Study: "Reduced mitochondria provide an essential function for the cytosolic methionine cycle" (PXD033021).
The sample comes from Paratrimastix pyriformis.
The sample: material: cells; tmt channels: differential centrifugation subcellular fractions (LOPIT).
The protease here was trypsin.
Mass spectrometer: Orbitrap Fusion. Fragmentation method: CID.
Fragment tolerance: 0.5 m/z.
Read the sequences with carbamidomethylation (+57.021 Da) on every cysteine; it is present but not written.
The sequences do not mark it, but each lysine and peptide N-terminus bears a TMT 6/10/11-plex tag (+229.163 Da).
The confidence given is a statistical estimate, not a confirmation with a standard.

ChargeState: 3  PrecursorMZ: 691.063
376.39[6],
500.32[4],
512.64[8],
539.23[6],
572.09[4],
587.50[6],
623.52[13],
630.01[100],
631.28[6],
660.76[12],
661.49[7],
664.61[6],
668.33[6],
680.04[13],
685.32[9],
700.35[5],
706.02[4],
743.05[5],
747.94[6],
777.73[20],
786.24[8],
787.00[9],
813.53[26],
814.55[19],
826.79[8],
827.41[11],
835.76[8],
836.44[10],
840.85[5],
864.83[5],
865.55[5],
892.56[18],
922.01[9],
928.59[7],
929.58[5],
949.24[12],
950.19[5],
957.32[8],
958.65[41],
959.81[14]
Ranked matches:
* LGRPCCGLDLLSVLLR (prob. 0.99)
Modifications: only the fixed ones | Elemental formula: C87[13C]4H160N25[15N]O24S2 | Calculated monoisotopic mass: 2070.1645 Da | Protein match: E3 ubiquitin-protein ligase (PAPYR_5673, A0ABQ8UGX6) | Protein positions: 1450-1465 | Neutral mass: 2070.167 Da | Residues whose order the peaks leave open: L1-L8, D9-L10, V13-L14
Fragment ions:
376.39[6] [?],
500.32[4] [y4],
512.64[8] [?],
539.23[6] [?],
572.09[4] [?],
587.50[6] [y5],
623.52[13] [?],
630.01[100] [y11²⁺ or b9²⁺],
631.28[6] [?],
660.76[12] [?],
661.49[7] [?],
664.61[6] [?],
668.33[6] [?],
680.04[13] [?],
685.32[9] [prec-H2O³⁺],
700.35[5] [y6],
706.02[4] [?],
743.05[5] [b11²⁺],
747.94[6] [?],
777.73[20] [?],
786.24[8] [?],
787.00[9] [?],
813.53[26] [y7 or b5],
814.55[19] [?],
826.79[8] [?],
827.41[11] [?],
835.76[8] [?],
836.44[10] [y14²⁺ or b13²⁺],
840.85[5] [?],
864.83[5] [?],
865.55[5] [?],
892.56[18] [b14²⁺],
922.01[9] [?],
928.59[7] [y8],
929.58[5] [?],
949.24[12] [b15²⁺],
950.19[5] [?],
957.32[8] [?],
958.65[41] [?],
959.81[14] [?]